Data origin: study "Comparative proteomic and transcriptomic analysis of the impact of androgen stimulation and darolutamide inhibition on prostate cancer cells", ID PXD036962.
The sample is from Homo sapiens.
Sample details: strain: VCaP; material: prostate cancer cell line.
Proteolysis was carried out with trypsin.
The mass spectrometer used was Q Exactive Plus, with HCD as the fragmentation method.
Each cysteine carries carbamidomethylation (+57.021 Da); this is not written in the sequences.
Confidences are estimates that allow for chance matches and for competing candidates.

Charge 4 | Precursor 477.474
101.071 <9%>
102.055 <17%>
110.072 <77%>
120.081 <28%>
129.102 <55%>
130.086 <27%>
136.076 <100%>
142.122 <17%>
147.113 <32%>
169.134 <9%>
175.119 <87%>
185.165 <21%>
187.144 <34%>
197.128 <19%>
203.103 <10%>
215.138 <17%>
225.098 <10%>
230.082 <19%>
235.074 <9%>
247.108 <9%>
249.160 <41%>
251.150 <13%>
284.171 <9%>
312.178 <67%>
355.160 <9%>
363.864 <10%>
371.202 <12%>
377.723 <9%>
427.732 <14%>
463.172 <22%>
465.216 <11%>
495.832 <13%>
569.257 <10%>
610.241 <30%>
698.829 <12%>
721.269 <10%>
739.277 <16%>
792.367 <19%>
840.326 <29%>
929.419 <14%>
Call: LYM[Oxidation]SPEQIHGNSYSHK [high, 90%]
Modifications: oxidation on M3 | Calculated mass: 1905.8679 Da | Bond coverage: 6 of 15 | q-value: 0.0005 | Protein match: Eukaryotic translation initiation factor 2-alpha kinase 3 (EIF2AK3, Q9NZJ5) | Location: 989-1004 | Species: Homo sapiens | Precursor neutral mass: 1905.867 Da
Annotated peaks:
101.071 <9%> "immonium Q"
102.055 <17%> "immonium E"
110.072 <77%> "immonium H"
120.081 <28%> "?"
129.102 <55%> "y1-H2O"
130.086 <27%> "y1-NH3"
136.076 <100%> "immonium Y"
142.122 <17%> "?"
147.113 <32%> "y1"
169.134 <9%> "?"
175.119 <87%> "?"
185.165 <21%> "?"
187.144 <34%> "?"
197.128 <19%> "?"
203.103 <10%> "?"
215.138 <17%> "?"
225.098 <10%> "?"
230.082 <19%> "?"
235.074 <9%> "?"
247.108 <9%> "?"
249.160 <41%> "a2"
251.150 <13%> "?"
284.171 <9%> "y2"
312.178 <67%> "?"
355.160 <9%> "PEQ internal"
363.864 <10%> "?"
371.202 <12%> "y3"
377.723 <9%> "?"
427.732 <14%> "?"
463.172 <22%> "?"
465.216 <11%> "y8^2"
495.832 <13%> "?"
569.257 <10%> "?"
610.241 <30%> "?"
698.829 <12%> "y12^2"
721.269 <10%> "?"
739.277 <16%> "?"
792.367 <19%> "y7"
840.326 <29%> "?"
929.419 <14%> "y8"